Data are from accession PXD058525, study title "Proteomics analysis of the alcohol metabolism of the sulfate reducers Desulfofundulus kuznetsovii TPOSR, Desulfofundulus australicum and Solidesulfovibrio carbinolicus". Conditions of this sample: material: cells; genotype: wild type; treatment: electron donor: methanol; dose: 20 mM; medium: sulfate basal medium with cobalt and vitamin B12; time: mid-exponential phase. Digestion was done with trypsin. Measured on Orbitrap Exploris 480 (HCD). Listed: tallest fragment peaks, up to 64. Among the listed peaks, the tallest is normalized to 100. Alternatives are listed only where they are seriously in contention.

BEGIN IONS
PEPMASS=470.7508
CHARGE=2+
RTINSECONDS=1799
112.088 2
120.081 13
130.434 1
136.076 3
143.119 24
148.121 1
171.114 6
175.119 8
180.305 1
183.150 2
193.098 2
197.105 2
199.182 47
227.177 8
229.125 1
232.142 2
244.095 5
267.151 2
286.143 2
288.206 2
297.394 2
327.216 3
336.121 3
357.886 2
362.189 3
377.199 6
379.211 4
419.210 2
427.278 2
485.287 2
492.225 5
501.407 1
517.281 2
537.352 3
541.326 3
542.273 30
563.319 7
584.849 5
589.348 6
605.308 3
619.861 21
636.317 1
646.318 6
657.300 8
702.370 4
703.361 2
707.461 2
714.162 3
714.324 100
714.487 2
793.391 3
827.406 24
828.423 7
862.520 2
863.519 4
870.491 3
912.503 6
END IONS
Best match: LLGDYFGR - 0.99
Mods: none
Chemical formula: C44H65N11O12
Calculated mass: 939.4814 Da
Error: +6.0 ppm
Intensity explained: 67%
Backbone bonds with an ion: 7 of 7
Protein match: lipoate--protein ligase (C3Y92_04435, A0A4P6HYU1)
Location: 270-277
Order taken from the database: none
Explained peaks:
175.119 → y1
232.142 → y2
379.211 → y3
542.273 → y4
657.300 → y5
714.324 → y6
827.406 → y7
227.177 → b2
362.189 → y3-NH3
199.182 → a2
143.119 → internal LG-CO
171.114 → internal LG
286.143 → internal LGD
336.121 → internal GDY
112.088 → immonium R-NH3
120.081 → immonium F
136.076 → immonium Y